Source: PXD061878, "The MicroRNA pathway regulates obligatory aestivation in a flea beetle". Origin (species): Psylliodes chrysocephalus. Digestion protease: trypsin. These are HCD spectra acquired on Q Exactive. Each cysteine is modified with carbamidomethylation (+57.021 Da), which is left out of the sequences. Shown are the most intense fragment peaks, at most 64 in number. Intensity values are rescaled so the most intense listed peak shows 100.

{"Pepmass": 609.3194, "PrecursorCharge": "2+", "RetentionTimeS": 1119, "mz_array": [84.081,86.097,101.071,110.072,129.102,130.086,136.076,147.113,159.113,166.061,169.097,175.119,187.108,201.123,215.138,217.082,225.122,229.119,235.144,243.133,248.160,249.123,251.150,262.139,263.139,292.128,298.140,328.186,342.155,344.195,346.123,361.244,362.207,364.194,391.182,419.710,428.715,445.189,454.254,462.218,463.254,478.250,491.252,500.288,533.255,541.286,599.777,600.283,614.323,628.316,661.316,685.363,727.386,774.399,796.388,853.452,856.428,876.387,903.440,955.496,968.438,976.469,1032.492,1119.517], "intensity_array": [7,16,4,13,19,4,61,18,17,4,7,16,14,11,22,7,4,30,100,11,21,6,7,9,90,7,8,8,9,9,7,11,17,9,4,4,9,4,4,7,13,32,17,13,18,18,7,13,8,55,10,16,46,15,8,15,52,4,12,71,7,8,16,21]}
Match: YVVEVSSAAHR (prob. 0.99)
Theoretical neutral mass: 1216.6200 Da | Precursor error: +3.5 ppm | Bonds covered: 7 of 10 | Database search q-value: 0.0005 | Protein: Xaa-Pro dipeptidase (PSYICH_LOCUS4536, A0A9P0CH63)
Peaks accounted for: 110.072 is imm H | 136.076 is imm Y | 175.119 is y1 | 201.123 is internal VE-28 | 229.119 is internal VE | 235.144 is a2 | 262.139 is y5-18(2+) | 263.139 is b2 | 328.186 is internal VVE | 344.195 is b3-18 | 362.207 is b3 | 364.194 is y7(2+) | 419.710 is y8-18(2+) | 428.715 is y8(2+) | 454.254 is y4 | 463.254 is a4 | 478.250 is y9(2+) | 491.252 is b4 | 541.286 is y5 | 628.316 is y6 | 727.386 is y7 | 856.428 is y8 | 955.496 is y9
Looks chimeric with: VSEELQAAEDK [z=2] - 147.113 is y1 | 187.108 is b2 | 391.182 is y3 | 462.218 is y4 | 533.255 is y5 | 661.316 is y6 | 774.399 is y7 | 903.440 is y8 | 1119.517 is y10